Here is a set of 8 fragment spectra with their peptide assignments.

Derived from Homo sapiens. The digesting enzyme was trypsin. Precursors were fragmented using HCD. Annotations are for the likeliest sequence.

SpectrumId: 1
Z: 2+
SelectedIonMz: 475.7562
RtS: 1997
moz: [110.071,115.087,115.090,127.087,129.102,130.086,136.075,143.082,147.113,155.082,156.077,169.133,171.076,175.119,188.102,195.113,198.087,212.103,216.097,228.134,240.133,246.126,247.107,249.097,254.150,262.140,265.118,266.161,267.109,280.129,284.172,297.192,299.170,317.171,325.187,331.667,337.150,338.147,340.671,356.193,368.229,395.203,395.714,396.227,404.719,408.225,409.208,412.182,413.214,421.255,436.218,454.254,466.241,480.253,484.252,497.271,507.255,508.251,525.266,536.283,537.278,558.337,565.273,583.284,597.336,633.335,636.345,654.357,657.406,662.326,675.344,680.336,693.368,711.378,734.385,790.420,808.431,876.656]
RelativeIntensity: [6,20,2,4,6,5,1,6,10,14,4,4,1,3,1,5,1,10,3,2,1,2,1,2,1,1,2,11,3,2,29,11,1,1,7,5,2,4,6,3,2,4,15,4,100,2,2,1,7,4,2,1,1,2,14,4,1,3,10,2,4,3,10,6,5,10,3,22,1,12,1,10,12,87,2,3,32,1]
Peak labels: y1+ at 147.113; y2+ at 284.172; y3+ at 413.214; y4+ at 484.252; y5+ at 597.336; y5++ at 299.170; y6+ at 654.357; y7+ at 711.378; y7++ at 356.193; y8+ at 808.431; y8++ at 404.719; b1+ at 143.082; b2+ at 240.133; y1-H2O+ at 129.102; y1-NH3+ at 130.086; y2-H2O+ at 266.161; y3-H2O+ at 395.203; y4-H2O+ at 466.241; y6-H2O+ at 636.345; y7-H2O+ at 693.368; y8-H2O+ at 790.420; y8-H2O++ at 395.714; a1+ at 115.087; internal PG-CO at 127.087; internal PG at 155.082; internal PGG at 212.103; internal GGL at 228.134; internal EH-H2O at 249.097; internal EH at 267.109; internal PGGL at 325.187; internal AEH at 338.147; internal PGGLA at 396.227; internal PGGLAE at 525.266; imm(H) at 110.071
Best hit: [Carbamyl]-VPGGLAEHK
Assignment confidence: high
Calculated mass: 949.4981 Da | Mass error: -0.3 ppm | Matched intensity: 76%

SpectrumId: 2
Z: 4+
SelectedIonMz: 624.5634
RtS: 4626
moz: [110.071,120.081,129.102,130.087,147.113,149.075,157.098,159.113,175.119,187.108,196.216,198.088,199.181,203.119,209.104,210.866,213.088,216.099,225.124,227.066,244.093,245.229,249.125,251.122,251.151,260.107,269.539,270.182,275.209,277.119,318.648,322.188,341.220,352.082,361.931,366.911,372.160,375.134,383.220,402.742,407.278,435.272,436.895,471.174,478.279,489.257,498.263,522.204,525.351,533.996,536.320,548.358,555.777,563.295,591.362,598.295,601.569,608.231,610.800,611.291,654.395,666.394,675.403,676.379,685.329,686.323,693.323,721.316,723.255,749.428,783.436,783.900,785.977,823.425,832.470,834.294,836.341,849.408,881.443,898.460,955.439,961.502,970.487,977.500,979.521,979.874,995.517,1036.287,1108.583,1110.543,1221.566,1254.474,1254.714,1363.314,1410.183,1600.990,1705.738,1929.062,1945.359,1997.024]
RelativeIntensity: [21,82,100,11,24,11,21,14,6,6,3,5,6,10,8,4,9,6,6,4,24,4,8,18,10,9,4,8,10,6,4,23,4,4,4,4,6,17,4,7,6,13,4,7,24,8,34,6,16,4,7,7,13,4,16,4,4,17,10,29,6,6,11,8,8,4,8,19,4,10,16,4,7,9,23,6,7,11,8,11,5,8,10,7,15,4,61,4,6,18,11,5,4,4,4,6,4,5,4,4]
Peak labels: y1+ at 147.113; y2+ at 275.209; y4+ at 525.351; y5+ at 654.395; y6+ at 783.436; y7+ at 898.460; y8+ at 995.517; y8++ at 498.263; y9+ at 1110.543; y9++ at 555.777; y11++ at 685.329; b1+ at 157.098; b2+ at 270.182; b3+ at 341.220; b4+ at 478.279; b5+ at 591.362; b7+ at 749.428; b9+ at 979.521; y1-NH3+ at 130.087; y6-H2O++ at 383.220; y7-NH3+ at 881.443; y8-H2O+ at 977.500; y8-H2O++ at 489.257; y10-NH3+ at 1221.566; y10-H2O++ at 610.800; y10-NH3++ at 611.291; b8-H2O+ at 832.470; b9-H2O+ at 961.502; b10-H2O+ at 1108.583; a1+ at 129.102; internal AH at 209.104; internal DP at 213.088; internal QD-CO at 216.099; internal QD at 244.093; internal EF-CO at 249.125; internal HL at 251.151; internal MQ at 260.107; internal EF at 277.119; internal LAH at 322.188; internal MQD at 375.134; internal LAHL at 435.272; internal PDEE at 471.174; internal FMQD at 522.204; internal PDEEH at 608.231; internal PDEEHL at 721.316; imm(H) at 110.071; imm(F) at 120.081
Best hit: [Carbamyl]-ILAHLTGTEFMQDPDEEHLKK
Assignment confidence: high
Calculated mass: 2494.2162 Da | Mass error: +3.3 ppm | Matched intensity: 72%

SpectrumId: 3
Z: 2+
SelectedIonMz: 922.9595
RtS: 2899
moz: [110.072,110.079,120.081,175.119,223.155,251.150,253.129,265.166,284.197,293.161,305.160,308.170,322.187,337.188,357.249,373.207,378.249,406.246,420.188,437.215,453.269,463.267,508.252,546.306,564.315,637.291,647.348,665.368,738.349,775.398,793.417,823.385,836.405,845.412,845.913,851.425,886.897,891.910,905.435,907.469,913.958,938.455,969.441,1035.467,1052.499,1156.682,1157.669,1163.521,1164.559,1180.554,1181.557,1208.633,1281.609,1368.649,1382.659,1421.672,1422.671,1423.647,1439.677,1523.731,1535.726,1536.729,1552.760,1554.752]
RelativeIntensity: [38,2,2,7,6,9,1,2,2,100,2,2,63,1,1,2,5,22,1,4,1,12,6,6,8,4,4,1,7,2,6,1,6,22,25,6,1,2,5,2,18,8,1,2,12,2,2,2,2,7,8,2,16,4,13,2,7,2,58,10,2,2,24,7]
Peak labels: y1+ at 175.119; y2+ at 322.187; y3+ at 437.215; y4+ at 508.252; y5+ at 637.291; y6+ at 738.349; y7+ at 851.425; y8+ at 938.455; y9+ at 1052.499; y10+ at 1180.554; y11+ at 1281.609; y12+ at 1382.659; y13+ at 1439.677; y14+ at 1552.760; y15++ at 845.412; b2+ at 293.161; b3+ at 406.246; b4+ at 463.267; b5+ at 564.315; b6+ at 665.368; b7+ at 793.417; b8+ at 907.469; b11+ at 1208.633; b14+ at 1523.731; y2-NH3+ at 305.160; y3-NH3+ at 420.188; y9-NH3+ at 1035.467; y10-NH3+ at 1163.521; y13-H2O+ at 1421.672; y14-NH3+ at 1535.726; y15-H2O++ at 836.405; b5-H2O+ at 546.306; b6-H2O+ at 647.348; a2+ at 265.166; a3+ at 378.249; p-H2O++ at 913.958; internal HL-CO at 223.155; internal HL at 251.150; internal HLG at 308.170; internal LGTT at 373.207; imm(H) at 110.072; imm(F) at 120.081; y15++ isotope at 845.913; y10+ isotope at 1181.557; y14-NH3+ isotope at 1536.729
Best hit: [Acetyl]-LHLGTTQNSLTEADFR
Assignment confidence: high
Calculated mass: 1843.9064 Da | Mass error: -1.1 ppm | Matched intensity: 92%

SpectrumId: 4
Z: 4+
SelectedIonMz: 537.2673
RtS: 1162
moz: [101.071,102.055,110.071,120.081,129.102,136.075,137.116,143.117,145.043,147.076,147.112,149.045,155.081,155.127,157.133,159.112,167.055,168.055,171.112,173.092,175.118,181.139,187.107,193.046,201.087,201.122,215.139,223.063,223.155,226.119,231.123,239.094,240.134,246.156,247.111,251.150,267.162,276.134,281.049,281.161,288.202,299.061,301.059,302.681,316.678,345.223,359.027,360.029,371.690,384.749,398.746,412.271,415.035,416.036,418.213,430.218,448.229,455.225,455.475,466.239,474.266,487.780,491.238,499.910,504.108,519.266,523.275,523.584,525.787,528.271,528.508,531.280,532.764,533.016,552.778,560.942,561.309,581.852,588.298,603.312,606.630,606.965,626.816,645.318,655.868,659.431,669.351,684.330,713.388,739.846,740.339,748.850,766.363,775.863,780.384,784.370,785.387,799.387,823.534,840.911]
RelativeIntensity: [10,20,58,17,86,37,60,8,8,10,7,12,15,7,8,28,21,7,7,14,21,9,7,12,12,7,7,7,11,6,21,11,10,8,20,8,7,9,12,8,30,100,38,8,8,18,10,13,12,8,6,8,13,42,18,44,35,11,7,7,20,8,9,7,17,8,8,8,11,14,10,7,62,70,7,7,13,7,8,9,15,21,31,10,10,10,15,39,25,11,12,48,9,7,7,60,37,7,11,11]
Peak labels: y1+ at 175.118; y2+ at 246.156; y3+ at 345.223; y4+ at 474.266; y5+ at 603.312; y6+ at 766.363; y8++ at 525.787; y10++ at 626.816; y10+++ at 418.213; y11++ at 684.330; y12++ at 748.850; y13++ at 784.370; y14++ at 840.911; y14+++ at 560.942; y15+++ at 606.630; y15++++ at 455.225; b2+ at 201.087; b4+ at 466.239; b9++ at 491.238; y12-H2O++ at 739.846; y12-NH3++ at 740.339; y13-NH3++ at 775.863; b4-H2O+ at 448.229; b5-H2O+ at 561.309; b5-H2O++ at 281.161; b6-H2O++ at 316.678; a1+ at 102.055; a2+ at 173.092; p-H2O++++ at 532.764; p-NH3++++ at 533.016; imm(H) at 110.071; imm(Y) at 136.075; y15++++ isotope at 455.475; y15+++ isotope at 606.965
Best hit: EAKHIAEDSDRKYEEVAR
Assignment confidence: high
Calculated mass: 2145.0451 Da | Mass error: -2.3 ppm | Matched intensity: 42%

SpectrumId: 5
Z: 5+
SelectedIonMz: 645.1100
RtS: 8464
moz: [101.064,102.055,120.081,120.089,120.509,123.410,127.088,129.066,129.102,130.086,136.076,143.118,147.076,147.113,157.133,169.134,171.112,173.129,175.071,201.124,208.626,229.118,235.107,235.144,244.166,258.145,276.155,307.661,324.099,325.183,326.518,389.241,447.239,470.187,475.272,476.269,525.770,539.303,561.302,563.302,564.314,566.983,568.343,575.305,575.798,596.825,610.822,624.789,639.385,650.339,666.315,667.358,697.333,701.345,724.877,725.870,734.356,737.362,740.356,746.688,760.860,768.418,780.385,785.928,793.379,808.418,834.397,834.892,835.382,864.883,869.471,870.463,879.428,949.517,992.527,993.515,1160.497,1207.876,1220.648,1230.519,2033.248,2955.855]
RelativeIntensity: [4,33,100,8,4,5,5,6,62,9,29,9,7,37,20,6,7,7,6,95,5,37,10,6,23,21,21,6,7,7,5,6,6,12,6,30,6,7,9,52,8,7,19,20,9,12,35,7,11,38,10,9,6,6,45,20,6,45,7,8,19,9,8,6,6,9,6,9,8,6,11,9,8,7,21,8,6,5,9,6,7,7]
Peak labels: y1+ at 147.113; y2+ at 276.155; y3+ at 389.241; y4+ at 476.269; y5+ at 563.302; y6+ at 650.339; y7+ at 737.362; y8+ at 808.418; b2+ at 229.118; b8++ at 525.770; b9++ at 575.305; b10+ at 1220.648; b10++ at 610.822; b11++ at 667.358; b12++ at 724.877; y1-H2O+ at 129.102; y1-NH3+ at 130.086; y2-H2O+ at 258.145; y14-H2O++ at 740.356; b7-H2O+ at 869.471; a2+ at 201.124; internal VA-CO at 143.118; internal SS-CO at 147.076; internal VA at 171.112; internal SS at 175.071; internal C[Carbamidomethyl]Y at 324.099; imm(E) at 102.055; imm(F) at 120.081; imm(Y) at 136.076
Best hit: DIKEKLC[Carbamidomethyl]YVALDFEQEMAMVASSSSLEK
Assignment confidence: fairly high
Calculated mass: 3220.5342 Da | Mass error: -6.4 ppm | Matched intensity: 64%

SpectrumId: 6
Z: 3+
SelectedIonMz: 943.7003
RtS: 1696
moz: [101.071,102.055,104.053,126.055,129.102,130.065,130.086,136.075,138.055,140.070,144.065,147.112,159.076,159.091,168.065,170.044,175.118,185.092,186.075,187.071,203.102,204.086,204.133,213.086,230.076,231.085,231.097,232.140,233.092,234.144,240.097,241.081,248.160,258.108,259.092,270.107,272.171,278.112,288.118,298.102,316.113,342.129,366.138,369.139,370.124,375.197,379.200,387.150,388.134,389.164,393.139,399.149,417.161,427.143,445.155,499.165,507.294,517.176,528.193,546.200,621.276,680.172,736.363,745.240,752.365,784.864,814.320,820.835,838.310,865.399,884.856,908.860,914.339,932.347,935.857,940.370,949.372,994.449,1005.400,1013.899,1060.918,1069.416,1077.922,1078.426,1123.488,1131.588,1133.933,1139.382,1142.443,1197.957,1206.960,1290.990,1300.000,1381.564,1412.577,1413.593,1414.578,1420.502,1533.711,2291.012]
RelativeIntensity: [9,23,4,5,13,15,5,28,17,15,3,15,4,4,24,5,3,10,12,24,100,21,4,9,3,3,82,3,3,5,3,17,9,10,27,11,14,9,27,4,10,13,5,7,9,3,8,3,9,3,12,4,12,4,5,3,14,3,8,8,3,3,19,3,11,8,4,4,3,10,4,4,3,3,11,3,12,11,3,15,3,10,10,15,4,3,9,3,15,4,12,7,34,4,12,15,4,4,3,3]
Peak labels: y1+ at 147.112; y2+ at 248.160; y3+ at 379.200; y4+ at 507.294; y7+ at 736.363; y8+ at 865.399; y9+ at 994.449; y10+ at 1123.488; y12+ at 1381.564; y15++ at 884.856; y16++ at 949.372; y17++ at 1013.899; y18++ at 1077.922; y19++ at 1142.443; y20++ at 1206.960; y22++ at 1300.000; b2+ at 231.097; b3+ at 288.118; b4+ at 417.161; b5+ at 546.200; b8+ at 932.347; y1-H2O+ at 129.102; y1-NH3+ at 130.086; y16-H2O++ at 940.370; y18-NH3++ at 1069.416; y19-NH3++ at 1133.933; y20-H2O++ at 1197.957; y22-H2O++ at 1290.990; b2-H2O+ at 213.086; b3-H2O+ at 270.107; b4-H2O+ at 399.149; b5-H2O+ at 528.193; b8-H2O+ at 914.339; a2+ at 203.102; a4+ at 389.164; internal EG-CO at 159.076; internal EG at 187.071; internal GGD at 230.076; internal EQ-H2O at 240.097; internal EE-H2O at 241.081; internal EQ at 258.108; internal EE at 259.092; internal EGE-H2O at 298.102; internal EGE at 316.113; internal EEQ-H2O at 369.139; internal EEE-H2O at 370.124; internal EEQ at 387.150; internal EEE at 388.134; internal EGEE at 445.155; internal EEEE at 517.176; imm(Q) at 101.071; imm(E) at 102.055; imm(M) at 104.053; y18++ isotope at 1078.426
Best hit: TEGEEEQEEEEEEEEEEGGDKMTK
Assignment confidence: high
Calculated mass: 2828.0825 Da | Mass error: -1.2 ppm | Matched intensity: 67%

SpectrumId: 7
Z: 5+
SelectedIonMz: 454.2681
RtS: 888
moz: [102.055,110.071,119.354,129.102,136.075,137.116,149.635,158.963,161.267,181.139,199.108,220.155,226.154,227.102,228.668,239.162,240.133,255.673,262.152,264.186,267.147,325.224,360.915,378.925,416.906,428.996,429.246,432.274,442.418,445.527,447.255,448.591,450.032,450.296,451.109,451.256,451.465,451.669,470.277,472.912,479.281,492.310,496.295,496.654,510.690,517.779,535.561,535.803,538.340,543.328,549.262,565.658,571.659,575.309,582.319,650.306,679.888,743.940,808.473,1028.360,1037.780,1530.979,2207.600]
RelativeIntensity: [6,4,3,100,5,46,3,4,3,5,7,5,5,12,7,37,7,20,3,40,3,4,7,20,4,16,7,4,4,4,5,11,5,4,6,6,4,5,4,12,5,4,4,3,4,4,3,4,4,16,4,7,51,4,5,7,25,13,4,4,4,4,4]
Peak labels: y2+ at 262.152; y5+ at 549.262; y6+ at 650.306; y9++ at 517.779; y12++ at 679.888; y13++ at 743.940; y13+++ at 496.295; y14++ at 808.473; y15+++ at 571.659; b2++ at 129.102; b5-NH3+ at 538.340; internal KPV at 325.224; imm(E) at 102.055
Best hit: KKQVAPEKPVKKQKTGETSR
Assignment confidence: fairly high
Calculated mass: 2266.3121 Da | Mass error: -3.5 ppm | Matched intensity: 35%

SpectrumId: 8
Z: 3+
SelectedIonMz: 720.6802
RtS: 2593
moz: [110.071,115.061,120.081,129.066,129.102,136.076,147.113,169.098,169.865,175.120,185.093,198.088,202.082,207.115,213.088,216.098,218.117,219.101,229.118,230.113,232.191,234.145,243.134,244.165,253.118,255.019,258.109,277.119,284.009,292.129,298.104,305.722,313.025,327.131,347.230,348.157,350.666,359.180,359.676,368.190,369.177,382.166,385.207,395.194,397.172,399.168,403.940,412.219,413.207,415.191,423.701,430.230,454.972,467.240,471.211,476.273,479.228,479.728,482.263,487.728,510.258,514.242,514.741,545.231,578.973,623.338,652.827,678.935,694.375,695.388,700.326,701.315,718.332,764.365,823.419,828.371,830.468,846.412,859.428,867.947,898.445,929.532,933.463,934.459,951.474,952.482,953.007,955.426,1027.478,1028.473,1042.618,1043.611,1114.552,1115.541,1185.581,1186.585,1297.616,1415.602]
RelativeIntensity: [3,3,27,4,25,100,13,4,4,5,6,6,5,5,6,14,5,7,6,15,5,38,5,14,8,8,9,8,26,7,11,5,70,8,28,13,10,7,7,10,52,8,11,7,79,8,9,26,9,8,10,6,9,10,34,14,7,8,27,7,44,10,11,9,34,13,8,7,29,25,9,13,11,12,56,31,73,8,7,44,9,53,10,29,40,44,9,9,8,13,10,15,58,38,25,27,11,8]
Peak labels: y1+ at 147.113; y2+ at 234.145; y3+ at 347.230; y4+ at 476.273; y5+ at 623.338; y6+ at 694.375; y7+ at 823.419; y7++ at 412.219; y8+ at 951.474; y9+ at 1114.552; y10+ at 1185.581; b2+ at 230.113; b4+ at 430.230; b7+ at 718.332; y1-H2O+ at 129.102; y8-H2O+ at 933.463; y8-NH3+ at 934.459; y8-H2O++ at 467.240; b2-NH3+ at 213.088; b4-NH3+ at 413.207; b7-H2O+ at 700.326; b7-NH3+ at 701.315; b8-H2O+ at 828.371; b10-H2O+ at 1027.478; b10-NH3+ at 1028.473; internal EAF at 348.157; internal SQQA at 415.191; imm(F) at 120.081; imm(Y) at 136.076; y8+ isotope at 952.482; y10+ isotope at 1186.585
Best hit: QTTVSNSQQAYQEAFEISK selected as M+1
Assignment confidence: fairly high
Calculated mass: 2158.0178 Da | Matched intensity: 42%